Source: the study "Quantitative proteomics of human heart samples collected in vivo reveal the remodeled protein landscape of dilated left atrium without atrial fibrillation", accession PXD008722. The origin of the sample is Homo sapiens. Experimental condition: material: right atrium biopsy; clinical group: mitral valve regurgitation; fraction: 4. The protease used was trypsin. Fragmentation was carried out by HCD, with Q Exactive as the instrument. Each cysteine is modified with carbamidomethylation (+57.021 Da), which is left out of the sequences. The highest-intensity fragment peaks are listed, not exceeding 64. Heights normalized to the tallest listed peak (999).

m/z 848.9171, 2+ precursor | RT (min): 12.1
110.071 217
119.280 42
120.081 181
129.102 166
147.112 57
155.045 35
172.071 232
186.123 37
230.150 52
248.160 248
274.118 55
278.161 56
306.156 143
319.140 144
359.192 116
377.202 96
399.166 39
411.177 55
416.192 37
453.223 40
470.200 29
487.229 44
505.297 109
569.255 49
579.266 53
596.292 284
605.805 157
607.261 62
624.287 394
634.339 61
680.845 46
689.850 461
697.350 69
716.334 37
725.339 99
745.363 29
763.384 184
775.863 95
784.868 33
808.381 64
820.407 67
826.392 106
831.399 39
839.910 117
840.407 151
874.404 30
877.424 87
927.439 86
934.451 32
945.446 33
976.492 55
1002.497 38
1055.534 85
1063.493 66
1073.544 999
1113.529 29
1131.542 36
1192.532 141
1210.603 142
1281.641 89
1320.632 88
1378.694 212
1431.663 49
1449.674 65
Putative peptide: GNFPAHPVNEEKETK, secure
PTMs: none; Chemical formula: C74H113N21O25; Precursor mass error: -1.2 ppm; Share of listed intensity explained: 89%; Bonds covered: 13 of 14; Protein match: Isoform 4 of Microtubule-associated protein 4 (MAP4, P27816-4); Organism: Homo sapiens; Observed mass: 1695.820 Da; Order taken from the database: G1-N2
Interpreted peaks: H immonium = 110.071 | F immonium = 120.081 | y1-H2O = 129.102 | y1 = 147.112 | b2-NH3 = 155.045 | b2 = 172.071 | y2-H2O = 230.150 | y2 = 248.160 | internal PAH = 306.156 | b3 = 319.140 | y3-H2O = 359.192 | y3 = 377.202 | b4-NH3 = 399.166 | b4 = 416.192 | internal FPAH = 453.223 | b5-NH3 = 470.200 | b5 = 487.229 | y4 = 505.297 | internal PVNEE = 569.255 | a6 = 596.292 | y10 2+ = 605.805 | b6-NH3 = 607.261 | b6 = 624.287 | y5 = 634.339 | y12-H2O 2+ = 680.845 | y12 2+ = 689.850 | internal PVNEEK = 697.350 | b13-H2O 2+ = 716.334 | b13 2+ = 725.339 | y6 = 763.384 | b14 2+ = 775.863 | b8 = 820.407 | precursor-H2O 2+ = 839.910 | precursor-NH3 2+ = 840.407 | y7 = 877.424 | b9 = 934.451 | y8 = 976.492 | y9-H2O = 1055.534 | b10 = 1063.493 | y9 = 1073.544 | b11 = 1192.532 | y10 = 1210.603 | y11 = 1281.641 | b12 = 1320.632 | y12 = 1378.694 | b13-H2O = 1431.663 | b13 = 1449.674